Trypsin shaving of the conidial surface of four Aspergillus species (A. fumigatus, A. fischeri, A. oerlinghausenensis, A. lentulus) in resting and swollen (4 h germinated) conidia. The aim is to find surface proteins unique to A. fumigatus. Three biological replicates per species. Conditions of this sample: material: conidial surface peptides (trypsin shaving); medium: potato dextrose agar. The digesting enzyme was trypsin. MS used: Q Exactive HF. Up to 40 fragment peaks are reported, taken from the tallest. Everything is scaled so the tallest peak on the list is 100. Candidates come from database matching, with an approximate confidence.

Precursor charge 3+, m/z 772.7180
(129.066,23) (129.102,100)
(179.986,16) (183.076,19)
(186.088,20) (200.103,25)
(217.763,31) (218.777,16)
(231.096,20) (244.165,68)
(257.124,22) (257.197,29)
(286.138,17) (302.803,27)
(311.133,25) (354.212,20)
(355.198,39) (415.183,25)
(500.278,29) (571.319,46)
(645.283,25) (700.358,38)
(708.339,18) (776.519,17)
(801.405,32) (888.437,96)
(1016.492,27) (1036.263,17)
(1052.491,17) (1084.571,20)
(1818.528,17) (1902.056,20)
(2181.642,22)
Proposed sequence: KKPSTESASAGGQAQSTEAQQPK
Match probability: 90%
Elemental formula: C94H158N30O38; Calculated monoisotopic mass: 2315.1353 Da; Precursor error: -1.4 ppm; Share of listed intensity explained: 69%; From protein: Small glutamine-rich tetratricopeptide repeat-containing protein 2 (ALT_8260, A0AAN5YHK8); Position in protein: 74-96; Neutral mass: 2315.132 Da; Order taken from the database: P3-A14, P22-K23
Fragment ions:
129.066: internal AG
129.102: b2²⁺
186.088: internal GQ
200.103: internal QA
231.096: internal TE
244.165: y2
257.124: internal QQ
257.197: b2
286.138: internal PST
354.212: y3-H2O
355.198: y3-NH3
415.183: internal PSTE
500.278: y4
571.319: y5
700.358: y6
801.405: y7
888.437: y8
1016.492: y9